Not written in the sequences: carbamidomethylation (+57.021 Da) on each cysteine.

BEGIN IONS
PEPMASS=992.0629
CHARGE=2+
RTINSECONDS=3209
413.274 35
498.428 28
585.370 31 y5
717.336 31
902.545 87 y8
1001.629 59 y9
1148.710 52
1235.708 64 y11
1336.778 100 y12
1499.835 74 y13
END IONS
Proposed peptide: WILAYTSFVGLFPLLSR, probability 90%
Mods: none
Molecular formula: C99H147N21O22
Error: +4.2 ppm
Matched intensity: 74%
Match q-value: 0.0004

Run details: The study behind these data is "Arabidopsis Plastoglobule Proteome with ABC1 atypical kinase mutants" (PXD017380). The sample analysed here came from Arabidopsis thaliana. Sample details: strain: Col-0; time: 2.5 weeks growth; medium: soil, 16 hour photoperiod. Enzyme: trypsin. What were the spectra measured on? Q Exactive.